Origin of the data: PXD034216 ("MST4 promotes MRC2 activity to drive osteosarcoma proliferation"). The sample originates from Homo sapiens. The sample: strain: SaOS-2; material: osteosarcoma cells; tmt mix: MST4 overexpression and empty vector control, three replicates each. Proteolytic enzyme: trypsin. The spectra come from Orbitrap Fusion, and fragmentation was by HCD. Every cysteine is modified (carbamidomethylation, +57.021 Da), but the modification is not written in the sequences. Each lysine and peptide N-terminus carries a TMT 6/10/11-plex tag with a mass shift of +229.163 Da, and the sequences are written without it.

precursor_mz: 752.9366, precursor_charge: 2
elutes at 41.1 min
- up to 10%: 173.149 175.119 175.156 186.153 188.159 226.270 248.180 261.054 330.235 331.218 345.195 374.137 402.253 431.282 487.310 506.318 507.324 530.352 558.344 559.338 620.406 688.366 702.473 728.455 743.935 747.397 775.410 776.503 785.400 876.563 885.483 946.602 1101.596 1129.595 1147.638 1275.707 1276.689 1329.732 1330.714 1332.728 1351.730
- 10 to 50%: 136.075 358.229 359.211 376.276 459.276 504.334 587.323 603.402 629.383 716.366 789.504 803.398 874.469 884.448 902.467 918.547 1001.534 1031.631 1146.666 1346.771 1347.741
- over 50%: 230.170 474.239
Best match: EDLESVVQK
Confidence: 99%
Chemical formula: C60[13C]8H115N13[15N]2O22 | Mass error: +2.4 ppm | Explained intensity: 61% | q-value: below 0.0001 | Organism: Homo sapiens | Measured neutral mass: 1503.859 Da
Marked peaks: {"cleaved tag": 230.170, "a_1": 331.218, "b_1": 359.211, "y_1": 376.276, "b_2": 474.239, "y_2-NH3": 487.310, "y_2": 504.334, "b_3": 587.323, "y_3": 603.402, "y_4": 702.473, "b_4": 716.366, "prec-H2O^2+": 743.935, "y_5": 789.504, "b_5": 803.398, "a_6": 874.469, "b_6-H2O": 884.448, "b_6": 902.467, "y_6": 918.547, "b_7": 1001.534, "y_7": 1031.631, "a_8": 1101.596, "b_8": 1129.595, "y_8": 1146.666}